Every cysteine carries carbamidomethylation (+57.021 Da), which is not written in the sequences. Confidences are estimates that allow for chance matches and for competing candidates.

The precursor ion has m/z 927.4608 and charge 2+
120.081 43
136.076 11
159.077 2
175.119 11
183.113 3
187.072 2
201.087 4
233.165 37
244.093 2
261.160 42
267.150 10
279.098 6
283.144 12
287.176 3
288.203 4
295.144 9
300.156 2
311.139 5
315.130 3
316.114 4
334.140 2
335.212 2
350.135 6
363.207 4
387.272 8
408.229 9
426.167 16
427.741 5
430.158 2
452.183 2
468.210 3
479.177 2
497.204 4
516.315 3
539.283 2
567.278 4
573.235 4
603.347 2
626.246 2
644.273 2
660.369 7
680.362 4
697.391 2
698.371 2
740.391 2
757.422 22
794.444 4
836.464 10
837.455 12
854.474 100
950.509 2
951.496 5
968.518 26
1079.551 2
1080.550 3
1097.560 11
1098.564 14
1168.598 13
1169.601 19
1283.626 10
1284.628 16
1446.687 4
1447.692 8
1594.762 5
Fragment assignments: y1 at 175.119; y2 at 288.203; y3 at 387.272; y4 at 516.315; y5 at 603.347; y6 at 660.369; y7 at 757.422; y8 at 854.474; y8^2 at 427.741; y9 at 968.518; y10 at 1097.560; y11 at 1168.598; y12 at 1283.626; y13 at 1446.687; b2 at 261.160; b3 at 408.229; y7-NH3 at 740.391; y8-H2O at 836.464; y8-NH3 at 837.455; y9-H2O at 950.509; y9-NH3 at 951.496; y10-H2O at 1079.551; a2 at 233.165; internal-DA-CO at 159.077; internal-DA at 187.072; internal-AE at 201.087; internal-EN at 244.093; internal-FF-CO at 267.150; internal-YD at 279.098; internal-FY-CO at 283.144; internal-FF at 295.144; internal-FY at 311.139; internal-AEN at 315.130; internal-DAE at 316.114; internal-YDA at 350.135; internal-FYD at 426.167; internal-DAEN at 430.158; internal-PPGSE at 468.210; internal-YDAE at 479.177; internal-FYDA at 497.204; internal-PPGSEV at 567.278; internal-FFYD at 573.235; imm F at 120.081; imm Y at 136.076; y10-H2O isotope at 1080.550; y10 isotope at 1098.564
Proposed peptide: IFFYDAENPPGSEVLR
Posterior probability: 99%
Modified residues: none
Taxon: Mus musculus
Observed mass: 1852.907 Da
Order not fixed by the main ion series: I1-F2

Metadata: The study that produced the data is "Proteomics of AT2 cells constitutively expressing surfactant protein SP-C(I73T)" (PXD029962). Derived from Mus musculus. The sample: strain: C57BL/6J; material: isolated lung alveolar type 2 cells; genotype: Sftpc I73T knock-in (I73T/CreERT). Protein digestion was performed with trypsin. Mass spectrometer Q Exactive HF, fragmentation HCD.